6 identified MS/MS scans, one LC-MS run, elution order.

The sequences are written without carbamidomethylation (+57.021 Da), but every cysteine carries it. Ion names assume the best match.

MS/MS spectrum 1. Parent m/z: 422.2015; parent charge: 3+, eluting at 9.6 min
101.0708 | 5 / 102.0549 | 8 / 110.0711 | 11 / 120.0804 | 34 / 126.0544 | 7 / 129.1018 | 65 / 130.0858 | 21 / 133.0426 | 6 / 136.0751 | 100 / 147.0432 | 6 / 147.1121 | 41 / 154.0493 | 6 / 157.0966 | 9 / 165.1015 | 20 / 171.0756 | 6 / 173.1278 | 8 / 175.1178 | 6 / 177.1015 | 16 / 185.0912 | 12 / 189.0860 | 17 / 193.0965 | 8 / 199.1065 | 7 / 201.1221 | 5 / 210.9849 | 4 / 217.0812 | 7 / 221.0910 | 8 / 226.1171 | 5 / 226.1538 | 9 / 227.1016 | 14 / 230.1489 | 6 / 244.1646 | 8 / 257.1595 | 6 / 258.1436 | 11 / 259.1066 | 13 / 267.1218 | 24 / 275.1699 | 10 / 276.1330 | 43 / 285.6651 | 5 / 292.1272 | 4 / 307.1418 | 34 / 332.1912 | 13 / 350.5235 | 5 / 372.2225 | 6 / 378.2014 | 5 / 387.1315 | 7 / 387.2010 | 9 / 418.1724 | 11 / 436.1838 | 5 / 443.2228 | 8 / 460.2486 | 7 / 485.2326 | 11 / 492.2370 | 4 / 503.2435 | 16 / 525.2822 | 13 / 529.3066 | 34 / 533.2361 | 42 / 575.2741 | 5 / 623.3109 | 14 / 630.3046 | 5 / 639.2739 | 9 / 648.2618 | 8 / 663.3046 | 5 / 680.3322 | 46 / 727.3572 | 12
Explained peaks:
m/z 147.1121: y1
m/z 307.1418: y2
m/z 436.1838: y3
m/z 533.2361: y4
m/z 267.1218: y4^2
m/z 648.2618: y5
m/z 230.1489: b2
m/z 503.2435: b5
m/z 129.1018: y1-H2O
m/z 130.0858: y1-NH3
m/z 418.1724: y3-H2O
m/z 485.2326: b5-H2O
m/z 387.1315: internal-PEC
m/z 102.0549: Imm-E
m/z 133.0426: Imm-C(cam)
Candidates:
1) TKGESIDPECK selected as M+1 | very high, 99%
Modifications: only the fixed ones
Molecular formula: C51H86N14O21S
Calculated monoisotopic mass: 1262.5813 Da
Measured neutral mass: 1263.583 Da (M+1 peak)

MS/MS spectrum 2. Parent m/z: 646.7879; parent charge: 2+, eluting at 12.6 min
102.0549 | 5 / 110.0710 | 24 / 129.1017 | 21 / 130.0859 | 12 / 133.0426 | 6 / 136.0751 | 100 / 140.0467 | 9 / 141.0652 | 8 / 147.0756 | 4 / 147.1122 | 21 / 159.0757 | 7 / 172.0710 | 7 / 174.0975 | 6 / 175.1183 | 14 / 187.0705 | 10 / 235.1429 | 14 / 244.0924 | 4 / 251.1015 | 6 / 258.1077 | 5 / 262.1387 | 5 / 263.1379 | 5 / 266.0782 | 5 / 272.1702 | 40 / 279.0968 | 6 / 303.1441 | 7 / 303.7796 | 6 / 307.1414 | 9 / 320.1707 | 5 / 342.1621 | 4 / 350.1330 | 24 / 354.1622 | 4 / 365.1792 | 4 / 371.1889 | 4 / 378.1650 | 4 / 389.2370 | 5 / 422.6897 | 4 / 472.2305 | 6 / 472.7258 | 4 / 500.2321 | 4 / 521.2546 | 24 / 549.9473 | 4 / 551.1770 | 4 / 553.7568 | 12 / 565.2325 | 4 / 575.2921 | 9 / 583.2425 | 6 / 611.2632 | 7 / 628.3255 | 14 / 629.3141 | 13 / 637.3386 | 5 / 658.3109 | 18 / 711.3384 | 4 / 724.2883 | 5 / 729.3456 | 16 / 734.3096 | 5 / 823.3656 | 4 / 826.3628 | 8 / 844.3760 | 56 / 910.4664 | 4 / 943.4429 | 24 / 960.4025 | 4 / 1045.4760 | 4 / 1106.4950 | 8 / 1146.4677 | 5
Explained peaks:
m/z 147.1122: y1
m/z 262.1387: y2
m/z 521.2546: y5
m/z 658.3109: y6
m/z 729.3456: y7
m/z 365.1792: y7^2
m/z 844.3760: y8
m/z 422.6897: y8^2
m/z 943.4429: y9
m/z 472.2305: y9^2
m/z 1106.4950: y10
m/z 553.7568: y10^2
m/z 611.2632: y11^2
m/z 187.0705: b2
m/z 350.1330: b3
m/z 1146.4677: b11
m/z 129.1017: y1-H2O
m/z 130.0859: y1-NH3
m/z 711.3384: y7-H2O
m/z 826.3628: y8-H2O
m/z 159.0757: a2
m/z 235.1429: internal-YV-CO
m/z 251.1015: internal-DY-CO
m/z 263.1379: internal-YV
m/z 279.0968: internal-DY
m/z 378.1650: internal-DYV
m/z 110.0710: Imm-H
m/z 136.0751: Imm-Y
Candidates:
1) ADYVDAHGTTDK | very high, 99%
Modifications: none
Molecular formula: C54H81N15O22
Calculated monoisotopic mass: 1291.5681 Da
Precursor mass error: -5.3 ppm
Measured neutral mass: 1291.561 Da

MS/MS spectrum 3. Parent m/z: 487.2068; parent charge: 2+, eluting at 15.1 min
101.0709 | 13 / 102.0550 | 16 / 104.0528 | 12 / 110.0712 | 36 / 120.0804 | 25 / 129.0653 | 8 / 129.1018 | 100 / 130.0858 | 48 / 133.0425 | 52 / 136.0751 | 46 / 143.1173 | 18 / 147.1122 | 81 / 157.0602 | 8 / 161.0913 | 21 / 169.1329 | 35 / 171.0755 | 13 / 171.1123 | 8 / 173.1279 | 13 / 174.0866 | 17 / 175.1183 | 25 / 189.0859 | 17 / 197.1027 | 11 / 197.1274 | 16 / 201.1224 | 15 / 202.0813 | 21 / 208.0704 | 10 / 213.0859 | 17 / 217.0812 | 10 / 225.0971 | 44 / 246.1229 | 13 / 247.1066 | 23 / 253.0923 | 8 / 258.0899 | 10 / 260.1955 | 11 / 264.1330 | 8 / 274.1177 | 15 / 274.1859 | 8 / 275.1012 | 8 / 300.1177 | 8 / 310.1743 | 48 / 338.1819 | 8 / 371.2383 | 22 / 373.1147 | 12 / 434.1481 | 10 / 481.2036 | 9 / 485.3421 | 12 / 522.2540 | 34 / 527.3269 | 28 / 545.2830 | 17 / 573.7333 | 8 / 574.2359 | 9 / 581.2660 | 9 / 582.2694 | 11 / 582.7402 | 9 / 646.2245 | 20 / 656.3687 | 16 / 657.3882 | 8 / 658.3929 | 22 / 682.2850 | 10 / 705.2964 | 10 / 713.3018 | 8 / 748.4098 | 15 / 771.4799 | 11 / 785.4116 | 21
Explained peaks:
m/z 147.1122: y1
m/z 310.1743: y2
m/z 522.2540: y4
m/z 682.2850: y5
m/z 129.1018: y1-H2O
m/z 130.0858: y1-NH3
m/z 274.1177: b2-H2O
m/z 275.1012: b2-NH3
m/z 434.1481: b3-H2O
m/z 646.2245: b5-H2O
m/z 101.0709: a1
m/z 264.1330: a2
m/z 373.1147: internal-CPD
m/z 133.0425: Imm-C(cam)
m/z 136.0751: Imm-Y
Candidates:
1) QYCPDYK | high, 95%
Modifications: only the fixed ones
Molecular formula: C43H60N10O14S
Calculated monoisotopic mass: 972.4011 Da
Precursor mass error: -2.1 ppm
Measured neutral mass: 972.399 Da

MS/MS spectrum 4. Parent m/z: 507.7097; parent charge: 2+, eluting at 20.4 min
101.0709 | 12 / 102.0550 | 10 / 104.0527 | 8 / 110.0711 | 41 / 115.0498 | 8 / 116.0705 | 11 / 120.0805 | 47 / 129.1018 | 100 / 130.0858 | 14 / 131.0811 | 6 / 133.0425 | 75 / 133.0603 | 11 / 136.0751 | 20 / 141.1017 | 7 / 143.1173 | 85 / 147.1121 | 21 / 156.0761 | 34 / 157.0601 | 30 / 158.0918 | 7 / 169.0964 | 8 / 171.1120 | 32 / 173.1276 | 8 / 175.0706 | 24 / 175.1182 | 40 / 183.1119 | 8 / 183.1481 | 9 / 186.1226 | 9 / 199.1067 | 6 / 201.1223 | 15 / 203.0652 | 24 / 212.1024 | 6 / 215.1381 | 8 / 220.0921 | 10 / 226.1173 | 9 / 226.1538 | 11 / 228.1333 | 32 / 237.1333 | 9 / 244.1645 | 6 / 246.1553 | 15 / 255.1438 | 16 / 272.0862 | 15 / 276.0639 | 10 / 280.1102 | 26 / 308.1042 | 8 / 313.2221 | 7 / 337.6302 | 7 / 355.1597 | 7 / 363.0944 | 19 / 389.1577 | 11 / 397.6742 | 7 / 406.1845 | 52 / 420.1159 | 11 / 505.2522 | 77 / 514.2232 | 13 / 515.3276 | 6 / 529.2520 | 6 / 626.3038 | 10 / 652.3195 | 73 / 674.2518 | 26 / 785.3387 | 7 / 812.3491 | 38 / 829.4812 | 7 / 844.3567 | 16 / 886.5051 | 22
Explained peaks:
m/z 175.1182: y1
m/z 246.1553: y2
m/z 406.1845: y3
m/z 505.2522: y4
m/z 652.3195: y5
m/z 812.3491: y6
m/z 203.0652: b2
m/z 363.0944: b3
m/z 158.0918: y1-NH3
m/z 389.1577: y3-NH3
m/z 175.0706: a2
m/z 120.0805: Imm-F
m/z 133.0425: Imm-C(cam)
Candidates:
1) SDCFVCAR | very high, 99%
Modifications: only the fixed ones
Molecular formula: C40H63N13O14S2
Calculated monoisotopic mass: 1013.4059 Da
Precursor mass error: -1.0 ppm
Measured neutral mass: 1013.405 Da

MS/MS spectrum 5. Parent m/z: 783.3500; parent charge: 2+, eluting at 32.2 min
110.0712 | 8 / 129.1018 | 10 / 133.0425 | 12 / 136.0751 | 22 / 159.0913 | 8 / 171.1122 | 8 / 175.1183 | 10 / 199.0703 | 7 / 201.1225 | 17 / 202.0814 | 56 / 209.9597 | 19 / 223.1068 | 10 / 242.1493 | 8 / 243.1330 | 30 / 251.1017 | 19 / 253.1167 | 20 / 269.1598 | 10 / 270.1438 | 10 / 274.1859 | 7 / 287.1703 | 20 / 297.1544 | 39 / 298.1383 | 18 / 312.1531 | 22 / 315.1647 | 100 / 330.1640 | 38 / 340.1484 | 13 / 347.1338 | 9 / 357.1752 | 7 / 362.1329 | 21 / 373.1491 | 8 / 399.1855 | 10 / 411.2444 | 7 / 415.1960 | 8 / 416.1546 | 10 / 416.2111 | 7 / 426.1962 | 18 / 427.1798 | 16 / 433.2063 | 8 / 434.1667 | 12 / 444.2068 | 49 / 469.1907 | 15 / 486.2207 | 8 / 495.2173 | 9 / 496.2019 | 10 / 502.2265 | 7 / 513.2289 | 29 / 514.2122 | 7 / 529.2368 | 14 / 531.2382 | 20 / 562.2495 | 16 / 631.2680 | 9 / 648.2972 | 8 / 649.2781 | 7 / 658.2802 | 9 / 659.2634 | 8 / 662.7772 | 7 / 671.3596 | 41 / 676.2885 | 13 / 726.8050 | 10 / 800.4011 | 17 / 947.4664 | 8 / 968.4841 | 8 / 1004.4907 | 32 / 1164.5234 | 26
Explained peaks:
m/z 175.1183: y1
m/z 274.1859: y2
m/z 411.2444: y3
m/z 671.3596: y5
m/z 800.4011: y6
m/z 947.4664: y7
m/z 1004.4907: y8
m/z 1164.5234: y9
m/z 662.7772: y10^2
m/z 726.8050: y12^2
m/z 171.1122: b2
m/z 242.1493: b3
m/z 110.0712: Imm-H
m/z 133.0425: Imm-C(cam)
m/z 136.0751: Imm-Y
Candidates:
1) IGACCGFEPYHVR | very high, 99%
Modifications: only the fixed ones
Molecular formula: C68H100N20O19S2
Calculated monoisotopic mass: 1564.6915 Da
Precursor mass error: -3.9 ppm
Measured neutral mass: 1564.685 Da

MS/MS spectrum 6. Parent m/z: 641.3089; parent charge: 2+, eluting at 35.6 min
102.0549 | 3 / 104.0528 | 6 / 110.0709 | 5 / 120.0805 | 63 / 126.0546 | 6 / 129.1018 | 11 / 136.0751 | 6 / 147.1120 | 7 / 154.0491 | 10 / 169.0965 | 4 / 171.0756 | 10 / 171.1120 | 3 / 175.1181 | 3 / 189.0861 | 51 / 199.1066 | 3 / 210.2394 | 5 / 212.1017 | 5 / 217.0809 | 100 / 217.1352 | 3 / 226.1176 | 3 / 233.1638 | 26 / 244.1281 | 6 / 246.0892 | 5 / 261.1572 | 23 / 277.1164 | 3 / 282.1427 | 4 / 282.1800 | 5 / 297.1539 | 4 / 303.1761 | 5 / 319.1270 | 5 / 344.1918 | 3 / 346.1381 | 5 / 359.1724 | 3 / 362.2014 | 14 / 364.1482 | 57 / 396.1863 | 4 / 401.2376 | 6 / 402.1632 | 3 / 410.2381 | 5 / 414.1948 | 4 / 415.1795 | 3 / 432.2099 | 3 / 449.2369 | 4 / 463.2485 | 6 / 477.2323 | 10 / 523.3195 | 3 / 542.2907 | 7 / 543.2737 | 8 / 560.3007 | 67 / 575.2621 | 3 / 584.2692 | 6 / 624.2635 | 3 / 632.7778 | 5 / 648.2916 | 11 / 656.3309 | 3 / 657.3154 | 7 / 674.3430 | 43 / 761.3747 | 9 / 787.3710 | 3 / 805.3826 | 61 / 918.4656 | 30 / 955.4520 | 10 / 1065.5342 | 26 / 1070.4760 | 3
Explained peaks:
m/z 147.1120: y1
m/z 261.1572: y2
m/z 362.2014: y3
m/z 463.2485: y4
m/z 560.3007: y5
m/z 674.3430: y6
m/z 805.3826: y7
m/z 918.4656: y8
m/z 1065.5342: y9
m/z 217.0809: b2
m/z 364.1482: b3
m/z 477.2323: b4
m/z 129.1018: y1-H2O
m/z 244.1281: y2-NH3
m/z 344.1918: y3-H2O
m/z 542.2907: y5-H2O
m/z 543.2737: y5-NH3
m/z 656.3309: y6-H2O
m/z 657.3154: y6-NH3
m/z 787.3710: y7-H2O
m/z 346.1381: b3-H2O
m/z 189.0861: a2
m/z 449.2369: a4
m/z 171.1120: internal-PT-CO
m/z 199.1066: internal-PT
m/z 212.1017: internal-NP
m/z 246.0892: internal-MN
m/z 277.1164: internal-EF
m/z 359.1724: internal-LMN
m/z 414.1948: internal-NPTT
m/z 102.0549: Imm-E
m/z 104.0528: Imm-M
m/z 120.0805: Imm-F
Candidates:
1) SEFLMNPTTNK | very high, 99%
Modifications: none
Molecular formula: C55H88N14O19S
Calculated monoisotopic mass: 1280.6071 Da
Precursor mass error: -3.0 ppm
Measured neutral mass: 1280.603 Da

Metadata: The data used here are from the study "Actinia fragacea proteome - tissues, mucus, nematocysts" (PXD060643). The sample analysed here came from Actinia fragacea. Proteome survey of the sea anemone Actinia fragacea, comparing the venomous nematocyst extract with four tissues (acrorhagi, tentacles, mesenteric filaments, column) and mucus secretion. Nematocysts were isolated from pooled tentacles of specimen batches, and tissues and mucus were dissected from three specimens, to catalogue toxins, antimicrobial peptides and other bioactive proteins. Sample details: extract: SDT buffer protein extract, trypsin digest. The protease used was trypsin. Fragmentation was carried out by HCD, with Q Exactive HF as the instrument.